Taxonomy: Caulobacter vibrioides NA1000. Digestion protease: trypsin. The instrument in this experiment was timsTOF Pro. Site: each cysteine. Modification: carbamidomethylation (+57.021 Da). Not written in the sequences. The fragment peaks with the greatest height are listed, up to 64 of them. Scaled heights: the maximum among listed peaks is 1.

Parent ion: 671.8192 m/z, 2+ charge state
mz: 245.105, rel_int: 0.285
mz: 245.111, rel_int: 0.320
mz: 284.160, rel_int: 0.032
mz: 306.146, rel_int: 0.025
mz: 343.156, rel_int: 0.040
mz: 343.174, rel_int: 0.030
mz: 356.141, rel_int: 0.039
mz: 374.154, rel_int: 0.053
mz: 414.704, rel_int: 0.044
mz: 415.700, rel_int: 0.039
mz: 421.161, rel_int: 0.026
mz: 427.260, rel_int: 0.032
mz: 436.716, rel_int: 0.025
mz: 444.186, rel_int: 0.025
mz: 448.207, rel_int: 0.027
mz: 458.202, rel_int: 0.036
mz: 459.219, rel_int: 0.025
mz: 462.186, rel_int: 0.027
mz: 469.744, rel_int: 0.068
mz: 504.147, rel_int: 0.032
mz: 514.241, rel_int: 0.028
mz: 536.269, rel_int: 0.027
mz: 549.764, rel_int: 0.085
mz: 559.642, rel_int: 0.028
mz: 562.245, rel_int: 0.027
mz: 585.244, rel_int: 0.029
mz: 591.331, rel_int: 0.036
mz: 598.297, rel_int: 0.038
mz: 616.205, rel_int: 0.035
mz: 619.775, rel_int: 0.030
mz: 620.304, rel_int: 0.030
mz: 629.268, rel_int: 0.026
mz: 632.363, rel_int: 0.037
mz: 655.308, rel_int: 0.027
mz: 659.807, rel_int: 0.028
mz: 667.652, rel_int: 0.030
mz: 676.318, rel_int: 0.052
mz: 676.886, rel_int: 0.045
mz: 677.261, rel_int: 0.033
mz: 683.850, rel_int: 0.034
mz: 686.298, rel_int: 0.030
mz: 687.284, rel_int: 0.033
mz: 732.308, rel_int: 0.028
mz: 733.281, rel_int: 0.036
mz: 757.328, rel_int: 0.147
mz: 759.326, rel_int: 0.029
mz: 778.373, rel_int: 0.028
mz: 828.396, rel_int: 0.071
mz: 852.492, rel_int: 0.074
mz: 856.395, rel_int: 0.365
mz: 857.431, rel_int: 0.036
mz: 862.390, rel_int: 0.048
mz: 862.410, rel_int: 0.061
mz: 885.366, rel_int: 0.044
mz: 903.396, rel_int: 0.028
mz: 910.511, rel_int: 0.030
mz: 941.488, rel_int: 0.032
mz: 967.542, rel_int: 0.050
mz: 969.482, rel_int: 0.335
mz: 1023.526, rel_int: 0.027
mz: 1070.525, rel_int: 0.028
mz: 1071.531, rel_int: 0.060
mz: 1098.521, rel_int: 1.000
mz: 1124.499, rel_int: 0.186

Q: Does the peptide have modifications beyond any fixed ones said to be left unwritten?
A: No, none.

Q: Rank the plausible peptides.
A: GERDPMAVIEPE
Assignment confidence: 0.99

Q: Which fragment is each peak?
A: [(245.111, "y2"), (343.174, "b3"), (356.141, "y3-H2O"), (374.154, "y3"), (458.202, "b4"), (549.764, "b10^2"), (598.297, "b11^2"), (686.298, "b6"), (757.328, "b7"), (828.396, "a8"), (856.395, "b8"), (941.488, "a9"), (969.482, "b9"), (1070.525, "a10"), (1098.521, "b10")]

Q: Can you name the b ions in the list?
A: b3, b4, b6, b7, b8, b9, b10 and b11.

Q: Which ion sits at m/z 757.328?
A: That peak, m/z 757.328, is b7: the first 7 residues (GERDPMA), charge 1+.